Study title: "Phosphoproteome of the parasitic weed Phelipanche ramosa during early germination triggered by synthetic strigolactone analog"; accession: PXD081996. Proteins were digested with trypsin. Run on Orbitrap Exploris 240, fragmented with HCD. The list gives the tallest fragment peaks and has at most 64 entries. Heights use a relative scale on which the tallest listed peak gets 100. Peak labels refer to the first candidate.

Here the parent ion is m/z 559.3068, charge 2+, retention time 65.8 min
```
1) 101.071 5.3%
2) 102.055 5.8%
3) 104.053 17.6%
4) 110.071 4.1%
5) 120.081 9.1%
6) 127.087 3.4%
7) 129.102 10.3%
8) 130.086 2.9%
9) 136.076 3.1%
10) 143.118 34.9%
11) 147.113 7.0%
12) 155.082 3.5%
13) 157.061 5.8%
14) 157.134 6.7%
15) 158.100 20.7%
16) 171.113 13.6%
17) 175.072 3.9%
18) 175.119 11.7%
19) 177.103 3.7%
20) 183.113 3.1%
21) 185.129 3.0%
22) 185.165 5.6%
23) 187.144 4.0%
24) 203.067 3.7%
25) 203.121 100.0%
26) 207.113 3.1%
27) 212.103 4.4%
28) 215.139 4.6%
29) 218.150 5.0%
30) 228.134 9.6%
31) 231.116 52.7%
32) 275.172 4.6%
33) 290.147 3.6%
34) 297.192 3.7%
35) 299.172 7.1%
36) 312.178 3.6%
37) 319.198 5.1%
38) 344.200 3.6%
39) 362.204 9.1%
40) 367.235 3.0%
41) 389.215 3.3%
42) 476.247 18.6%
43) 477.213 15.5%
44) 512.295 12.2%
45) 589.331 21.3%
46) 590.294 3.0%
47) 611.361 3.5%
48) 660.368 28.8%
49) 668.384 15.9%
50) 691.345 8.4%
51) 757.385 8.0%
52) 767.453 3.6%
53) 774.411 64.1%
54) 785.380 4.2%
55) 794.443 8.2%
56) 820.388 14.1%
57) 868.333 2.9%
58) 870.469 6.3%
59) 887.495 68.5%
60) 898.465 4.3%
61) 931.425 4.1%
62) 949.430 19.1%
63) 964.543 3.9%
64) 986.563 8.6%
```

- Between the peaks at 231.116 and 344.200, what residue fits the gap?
  With a residue mass of 113.084, leucine or isoleucine (L/I) matches the gap of 113.084.

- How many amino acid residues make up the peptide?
  Length: 11 residues.

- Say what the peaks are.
  147.11 y1
218.15 y2
275.17 y3
362.20 y4
476.25 y5
589.33 y6
660.37 y7
774.41 y8
887.50 y9
986.56 y10
231.12 b2
344.20 b3
129.10 y1-H2O
130.09 y1-NH3
757.39 y8-NH3
870.47 y9-NH3
203.12 a2
157.13 internal AL-CO
185.13 internal AL
228.13 internal IN
299.17 internal INA
104.05 immonium M

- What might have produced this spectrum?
  MVINALNSGAK, probability 0.99